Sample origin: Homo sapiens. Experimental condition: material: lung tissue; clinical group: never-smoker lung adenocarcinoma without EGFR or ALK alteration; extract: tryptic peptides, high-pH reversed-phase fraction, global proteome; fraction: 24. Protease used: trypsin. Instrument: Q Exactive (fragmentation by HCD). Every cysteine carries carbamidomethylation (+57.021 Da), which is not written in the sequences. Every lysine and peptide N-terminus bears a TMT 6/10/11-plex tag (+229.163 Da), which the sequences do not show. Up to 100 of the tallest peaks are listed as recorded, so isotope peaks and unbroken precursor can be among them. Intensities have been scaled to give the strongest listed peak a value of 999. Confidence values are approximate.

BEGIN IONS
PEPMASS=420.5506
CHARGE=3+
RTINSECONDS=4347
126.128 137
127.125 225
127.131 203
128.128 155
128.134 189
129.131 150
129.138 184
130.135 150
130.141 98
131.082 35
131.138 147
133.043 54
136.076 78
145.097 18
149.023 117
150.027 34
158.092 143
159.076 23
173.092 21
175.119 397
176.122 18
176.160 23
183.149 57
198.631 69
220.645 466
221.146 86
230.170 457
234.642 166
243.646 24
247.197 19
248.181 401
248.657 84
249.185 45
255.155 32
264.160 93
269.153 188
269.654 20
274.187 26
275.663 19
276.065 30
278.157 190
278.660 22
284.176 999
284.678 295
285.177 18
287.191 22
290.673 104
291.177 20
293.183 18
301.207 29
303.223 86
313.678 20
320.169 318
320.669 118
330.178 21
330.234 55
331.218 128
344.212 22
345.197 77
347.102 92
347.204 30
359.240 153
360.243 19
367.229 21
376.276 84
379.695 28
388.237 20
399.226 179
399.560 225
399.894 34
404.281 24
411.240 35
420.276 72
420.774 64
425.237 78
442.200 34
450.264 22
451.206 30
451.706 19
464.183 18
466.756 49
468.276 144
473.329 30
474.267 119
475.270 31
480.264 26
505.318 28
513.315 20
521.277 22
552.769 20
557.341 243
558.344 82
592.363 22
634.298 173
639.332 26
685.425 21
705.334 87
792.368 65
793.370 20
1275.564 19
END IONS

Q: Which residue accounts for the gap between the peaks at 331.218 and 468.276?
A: The match is histidine (H): gap 137.058, residue mass 137.059.

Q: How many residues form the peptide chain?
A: 9 residues.

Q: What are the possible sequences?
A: THSACDALR
Match confidence: 0.99

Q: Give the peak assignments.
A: 126.128: reporter ion, 127.125: reporter ion, 127.131: reporter ion, 128.128: reporter ion, 128.134: reporter ion, 129.131: reporter ion, 129.138: reporter ion, 130.135: reporter ion, 130.141: reporter ion, 131.138: reporter ion, 133.043: imm C(cam), 158.092: y1-NH3, 175.119: y1, 176.122: y1 M+1, 230.170: intact tag, 234.642: b2 2+, 269.153: b3-H2O 2+, 269.654: b3-H2O 2+ M+1, 278.157: b3 2+, 278.660: b3 2+ M+1, 303.223: a1, 313.678: b4 2+, 331.218: b1, 347.102: int(ACD), 359.240: y3, 360.243: y3 M+1, 442.200: b6-H2O 2+, 450.264: b2-H2O, 451.206: b6 2+, 451.706: b6 2+ M+1, 468.276: b2, 474.267: y4, 475.270: y4 M+1, 634.298: y5, 705.334: y6, 792.368: y7, 793.370: y7 M+1

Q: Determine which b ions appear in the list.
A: b1, b2, b3, b4 and b6.

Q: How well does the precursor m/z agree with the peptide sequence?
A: We calculate m/z 420.5503, so the error is +0.7 ppm.

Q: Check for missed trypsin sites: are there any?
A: Count: 0.